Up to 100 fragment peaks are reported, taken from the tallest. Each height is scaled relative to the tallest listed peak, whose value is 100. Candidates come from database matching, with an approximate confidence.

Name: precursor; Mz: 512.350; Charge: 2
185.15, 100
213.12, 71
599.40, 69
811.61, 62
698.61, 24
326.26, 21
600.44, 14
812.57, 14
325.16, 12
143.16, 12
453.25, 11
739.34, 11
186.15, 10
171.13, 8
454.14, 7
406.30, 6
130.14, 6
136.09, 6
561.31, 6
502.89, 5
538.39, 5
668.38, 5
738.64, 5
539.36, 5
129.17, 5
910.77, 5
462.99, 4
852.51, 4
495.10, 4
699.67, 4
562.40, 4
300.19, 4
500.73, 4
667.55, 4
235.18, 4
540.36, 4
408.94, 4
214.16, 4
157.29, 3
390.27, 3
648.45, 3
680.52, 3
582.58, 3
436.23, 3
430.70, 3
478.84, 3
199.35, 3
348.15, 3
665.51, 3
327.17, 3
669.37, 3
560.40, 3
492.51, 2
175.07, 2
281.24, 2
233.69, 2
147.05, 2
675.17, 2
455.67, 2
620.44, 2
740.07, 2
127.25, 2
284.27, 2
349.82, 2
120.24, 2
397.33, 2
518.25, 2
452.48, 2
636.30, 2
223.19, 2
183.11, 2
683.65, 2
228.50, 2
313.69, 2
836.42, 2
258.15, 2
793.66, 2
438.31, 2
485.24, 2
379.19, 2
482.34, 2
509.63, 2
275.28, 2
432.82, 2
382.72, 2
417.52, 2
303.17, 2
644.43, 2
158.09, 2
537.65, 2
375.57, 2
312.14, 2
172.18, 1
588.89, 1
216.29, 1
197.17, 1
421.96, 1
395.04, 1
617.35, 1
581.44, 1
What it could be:
1. LVIVPNLKK, very high
PTMs: none
Formula: C49H90N12O11
Intensity explained: 57%
Bonds covered: 4 of 8
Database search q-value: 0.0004
Protein: 4-aminobutyrate aminotransferase (BK022_07610, A0A1S1P7B8)
Position in protein: 53-61
Species: Methylorubrum extorquens
Order not fixed by the main ion series: L1-V2, P5-K8
Marked peaks: 185.15 a2, 213.12 b2, 599.40 y5, 811.61 y7, 698.61 y6, 326.26 b3, 600.44 y5 M+1, 812.57 y7 M+1, 130.14 y1-NH3, 699.67 y6 M+1, 147.05 y1

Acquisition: The sample was sourced from Methylorubrum extorquens PA1. Conditions of this sample: strain: PA1; material: bacterial cells; setting: in planta (Arabidopsis thaliana phyllosphere). Digestion protease: trypsin. MS/MS on Orbitrap Fusion, fragmentation by HCD. Fragment masses are of low resolution, good to about 0.5 m/z.